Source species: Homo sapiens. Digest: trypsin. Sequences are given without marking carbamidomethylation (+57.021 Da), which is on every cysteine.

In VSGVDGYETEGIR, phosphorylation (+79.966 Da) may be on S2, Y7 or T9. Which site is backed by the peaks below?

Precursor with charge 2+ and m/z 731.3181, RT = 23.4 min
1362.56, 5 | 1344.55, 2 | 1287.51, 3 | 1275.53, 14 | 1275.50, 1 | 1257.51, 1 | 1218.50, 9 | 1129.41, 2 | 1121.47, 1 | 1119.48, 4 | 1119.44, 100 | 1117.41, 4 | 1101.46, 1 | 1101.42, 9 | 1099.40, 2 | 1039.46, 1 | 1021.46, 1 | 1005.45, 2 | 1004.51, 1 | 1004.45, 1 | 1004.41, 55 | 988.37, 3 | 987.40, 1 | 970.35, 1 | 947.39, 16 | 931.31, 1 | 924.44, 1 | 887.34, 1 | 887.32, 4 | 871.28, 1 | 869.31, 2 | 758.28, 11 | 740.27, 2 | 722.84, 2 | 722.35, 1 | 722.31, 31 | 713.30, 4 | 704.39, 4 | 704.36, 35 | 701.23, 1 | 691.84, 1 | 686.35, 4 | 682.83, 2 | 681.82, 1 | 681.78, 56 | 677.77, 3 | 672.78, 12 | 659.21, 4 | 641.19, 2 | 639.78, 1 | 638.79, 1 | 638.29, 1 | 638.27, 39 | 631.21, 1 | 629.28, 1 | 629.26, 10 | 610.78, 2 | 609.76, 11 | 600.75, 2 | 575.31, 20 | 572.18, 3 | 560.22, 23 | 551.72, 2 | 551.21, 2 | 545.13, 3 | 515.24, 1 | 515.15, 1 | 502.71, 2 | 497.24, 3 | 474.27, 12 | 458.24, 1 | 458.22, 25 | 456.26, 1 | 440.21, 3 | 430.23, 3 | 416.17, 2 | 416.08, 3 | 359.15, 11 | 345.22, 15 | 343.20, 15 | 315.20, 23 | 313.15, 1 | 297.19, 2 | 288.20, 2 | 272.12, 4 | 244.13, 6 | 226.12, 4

Localized to Y7: VSGVDGY(+79.97)ETEGIR. There is a fit between y5+ at 575.31, y6+ at 704.36 and b7+ at 758.28 and Y7, and none between y5+ at 575.31, y6+ at 704.36 and b7+ at 758.28 and T9. A fit to y11++ at 638.27, y8+ at 1004.41 and y9+ at 1119.44 is obtained with Y7 and not with S2.

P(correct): 0.99
What each peak is: 226.12 b3-H2O+, 244.13 b3+, 288.20 y2+, 315.20 a4+, 343.20 b4+, 345.22 y3+, 359.15 internal SGVD, 430.23 a5+, 440.21 b5-H2O+, 456.26 y4-H2O+, 458.22 b5+, 474.27 y4+, 497.24 b6-H2O+, 502.71 y8++, 515.15 internal VDGY(+79.97), 515.24 b6+, 545.13 internal DGY(+79.97)E, 551.21 y9-H2O++, 560.22 y9++, 575.31 y5+, 600.75 y10-H2O++, 609.76 y10++, 629.26 y11-H2O++, 638.27 y11++, 672.78 y12-H2O++, 681.78 y12++, 686.35 y6-H2O+, 704.36 y6+, 722.31 precursor-H2O++, 740.27 b7-H2O+, 758.28 b7+, 869.31 b8-H2O+, 887.32 b8+, 947.39 y7+, 970.35 b9-H2O+, 988.37 b9+, 1004.41 y8+, 1099.40 b10-H2O+, 1101.42 y9-H2O+, 1117.41 b10+, 1119.44 y9+, 1218.50 y10+, 1257.51 y11-H2O+, 1275.53 y11+, 1287.51 b12+, 1344.55 y12-H2O+, 1362.56 y12+